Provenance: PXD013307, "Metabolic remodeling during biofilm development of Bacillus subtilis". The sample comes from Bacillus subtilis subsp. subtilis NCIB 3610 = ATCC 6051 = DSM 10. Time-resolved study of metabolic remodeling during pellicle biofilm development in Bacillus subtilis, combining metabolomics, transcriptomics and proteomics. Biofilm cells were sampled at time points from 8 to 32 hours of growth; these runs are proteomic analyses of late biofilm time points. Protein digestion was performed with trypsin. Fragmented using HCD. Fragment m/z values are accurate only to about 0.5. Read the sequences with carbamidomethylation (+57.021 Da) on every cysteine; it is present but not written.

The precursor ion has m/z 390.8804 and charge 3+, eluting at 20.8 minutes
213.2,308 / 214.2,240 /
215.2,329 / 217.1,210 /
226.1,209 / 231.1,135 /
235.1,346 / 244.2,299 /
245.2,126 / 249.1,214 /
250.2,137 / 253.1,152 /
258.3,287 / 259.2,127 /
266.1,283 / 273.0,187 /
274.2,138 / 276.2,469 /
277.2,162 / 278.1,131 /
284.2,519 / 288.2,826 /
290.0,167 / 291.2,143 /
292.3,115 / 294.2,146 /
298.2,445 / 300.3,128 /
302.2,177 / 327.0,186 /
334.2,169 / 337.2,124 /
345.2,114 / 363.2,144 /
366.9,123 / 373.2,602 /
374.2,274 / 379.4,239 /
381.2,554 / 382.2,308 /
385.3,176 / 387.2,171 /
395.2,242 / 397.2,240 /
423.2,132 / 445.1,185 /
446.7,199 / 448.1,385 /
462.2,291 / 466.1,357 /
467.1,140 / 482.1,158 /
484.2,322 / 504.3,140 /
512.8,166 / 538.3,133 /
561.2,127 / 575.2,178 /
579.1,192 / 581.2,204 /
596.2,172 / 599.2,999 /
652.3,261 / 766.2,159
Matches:
* KFEGLNTPHK | almost certain
Mods: none; Cleavages seen: 6 of 9; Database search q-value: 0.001; From protein: Nitrite reductase [NAD(P)H] (nasD, P42435); Protein positions: 658-667; Species: Bacillus subtilis; Residues the ladder does not order: K1-F2, E3-G4, H9-K10
Peak assignments:
| m/z | ion |
|---|---|
| 276.2 | b2 |
| 284.2 | y2 |
| 288.2 | b5++ |
| 345.2 | b6++ |
| 381.2 | y3 |
| 448.1 | y8++ |
| 462.2 | b4 |
| 512.8 | b9++ or y9-H2O++ |
| 575.2 | b5 |
| 596.2 | y5 |